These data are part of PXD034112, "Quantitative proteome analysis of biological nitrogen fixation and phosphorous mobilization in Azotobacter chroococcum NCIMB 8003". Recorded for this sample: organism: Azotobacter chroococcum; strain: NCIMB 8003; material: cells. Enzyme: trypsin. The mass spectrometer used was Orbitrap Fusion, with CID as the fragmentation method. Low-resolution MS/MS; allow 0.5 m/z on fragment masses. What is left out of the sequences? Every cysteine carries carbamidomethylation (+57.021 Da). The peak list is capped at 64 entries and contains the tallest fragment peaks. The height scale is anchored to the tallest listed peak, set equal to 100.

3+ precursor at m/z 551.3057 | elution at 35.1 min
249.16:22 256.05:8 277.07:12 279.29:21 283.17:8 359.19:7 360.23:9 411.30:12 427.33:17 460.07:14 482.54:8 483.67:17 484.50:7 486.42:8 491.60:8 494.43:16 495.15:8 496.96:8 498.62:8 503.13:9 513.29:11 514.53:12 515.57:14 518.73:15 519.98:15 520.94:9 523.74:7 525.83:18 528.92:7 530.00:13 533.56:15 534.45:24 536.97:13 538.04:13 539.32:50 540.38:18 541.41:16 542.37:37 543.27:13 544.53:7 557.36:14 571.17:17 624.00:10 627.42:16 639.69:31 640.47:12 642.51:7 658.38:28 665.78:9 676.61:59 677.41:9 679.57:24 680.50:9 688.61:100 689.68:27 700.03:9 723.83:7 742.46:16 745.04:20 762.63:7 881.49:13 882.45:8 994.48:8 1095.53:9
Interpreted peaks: 557.36 y5, 279.29 y5^2, 658.38 y6 +T, 624.00 y11^2, 688.61 y12^2 +E, 277.07 b2 +YL, 881.49 b7, 994.48 b8 +I, 1095.53 b9 +T, 249.16 a2, 539.32 y5-H2O or b9-H2O^2, 882.45 b7 iso1
Ranked matches:
- YLEDRGFITPGKQK (0.99)
Mods: none
Chemical formula: C75H118N20O22
Error: +13.5 ppm
Matched intensity: 29%
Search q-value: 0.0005
Order not shown by the fragments: Y1-L2, D4-F7, P10-K14